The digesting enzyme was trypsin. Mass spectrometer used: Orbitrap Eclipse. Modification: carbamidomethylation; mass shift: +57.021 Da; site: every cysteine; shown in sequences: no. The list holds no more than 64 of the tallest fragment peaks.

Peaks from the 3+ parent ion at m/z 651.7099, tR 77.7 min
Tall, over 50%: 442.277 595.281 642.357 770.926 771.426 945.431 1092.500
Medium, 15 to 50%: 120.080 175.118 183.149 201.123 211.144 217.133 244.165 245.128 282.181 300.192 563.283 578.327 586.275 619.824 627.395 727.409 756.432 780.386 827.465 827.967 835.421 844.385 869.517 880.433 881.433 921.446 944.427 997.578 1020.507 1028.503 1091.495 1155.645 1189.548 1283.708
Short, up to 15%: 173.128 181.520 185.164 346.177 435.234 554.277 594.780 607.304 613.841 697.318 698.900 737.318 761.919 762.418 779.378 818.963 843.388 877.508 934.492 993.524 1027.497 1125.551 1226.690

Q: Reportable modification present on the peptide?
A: No.

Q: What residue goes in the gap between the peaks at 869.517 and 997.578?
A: Gap 128.061: glutamine (Q), residue mass 128.059.

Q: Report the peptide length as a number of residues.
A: Peptide length = 20 residues.

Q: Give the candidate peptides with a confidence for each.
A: LSVLSGLGAGTQLEGKPLGR
Estimated probability: 0.99

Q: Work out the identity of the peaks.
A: 175.12 y1, 442.28 y4, 627.40 y6, 756.43 y7, 869.52 y8, 997.58 y9, 1155.65 y11, 578.33 y11^2+, 1226.69 y12, 613.84 y12^2+, 1283.71 y13, 642.36 y13^2+, 698.90 y14^2+, 727.41 y15^2+, 770.93 y16^2+, 827.47 y17^2+, 201.12 b2, 300.19 b3, 761.92 y16-18^2+, 762.42 y16-17^2+, 818.96 y17-17^2+, 282.18 b3-18, 173.13 a2, 771.43 y16^2+ isotope, 827.97 y17^2+ isotope
Probably mixed in: AIGHIGQEDVVDITFDPK, 3+, precursor 652.00. Ions: 244.17 y2, 607.30 y5, 835.42 y7, 921.45 b9, 934.49 y8, 1020.51 b10